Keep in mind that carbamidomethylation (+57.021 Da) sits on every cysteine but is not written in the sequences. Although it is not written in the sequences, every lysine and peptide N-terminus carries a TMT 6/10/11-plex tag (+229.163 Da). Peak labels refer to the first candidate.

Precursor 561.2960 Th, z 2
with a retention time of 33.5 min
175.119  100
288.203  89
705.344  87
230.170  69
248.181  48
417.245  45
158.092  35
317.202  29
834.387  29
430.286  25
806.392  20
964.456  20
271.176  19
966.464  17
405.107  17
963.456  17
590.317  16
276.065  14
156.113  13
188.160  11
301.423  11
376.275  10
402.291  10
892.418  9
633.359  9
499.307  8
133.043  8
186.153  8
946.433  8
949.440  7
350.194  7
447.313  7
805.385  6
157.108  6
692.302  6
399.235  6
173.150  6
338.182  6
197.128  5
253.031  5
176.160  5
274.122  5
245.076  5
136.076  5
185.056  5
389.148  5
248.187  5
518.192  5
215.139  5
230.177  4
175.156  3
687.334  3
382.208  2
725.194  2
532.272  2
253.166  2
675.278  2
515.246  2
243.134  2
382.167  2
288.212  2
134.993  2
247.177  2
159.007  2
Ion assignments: 175.119 [y1 +R]; 288.203 [y2 +L]; 417.245 [y3 +E]; 532.272 [y4 +D]; 692.302 [y5 +C]; 805.385 [y6 +L]; 317.202 [b1 +S]; 430.286 [b2 +L]; 590.317 [b3 +C]; 705.344 [b4 +D]; 834.387 [b5 +E]; 157.108 [y1-H2O]; 158.092 [y1-NH3]; 271.176 [y2-NH3]; 399.235 [y3-H2O]; 515.246 [y4-NH3]; 675.278 [y5-NH3]; 687.334 [b4-H2O]; 402.291 [a2]; 806.392 [a5]; 215.139 [internal EL-CO]; 243.134 [internal EL]; 245.076 [internal DE]; 274.122 [internal LC]; 276.065 [internal CD]; 389.148 [internal LCD]; 405.107 [internal CDE]; 518.192 [internal LCDE]; 133.043 [C(cam) immonium]; 230.170 [intact tag]
ID: SLCDELR
Certainty: 0.99
Modified residues: only the fixed ones
Monoisotopic mass: 1120.5749 Da
Cleavages seen: 6 of 6

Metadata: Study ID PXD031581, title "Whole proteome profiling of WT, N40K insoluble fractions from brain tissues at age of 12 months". Taxonomy: Mus musculus. Hippocampus extracted with RIPA; insoluble pellet in 8 M urea/2% SDS, in-gel digestion, TMT labeling, basic pH RP-HPLC into 80 fractions, 2.5 h C18 nanoLC gradient, Q Exactive HF data-dependent MS/MS. Recorded for this sample: run type: fraction series; material: hippocampus; time: 12 months of age; extract: RIPA-insoluble fraction (8 M urea, 2% SDS); tmt mix: wild type and N40K transgenic; fraction: 30. Protein cleavage by trypsin. Acquired on Q Exactive HF with HCD.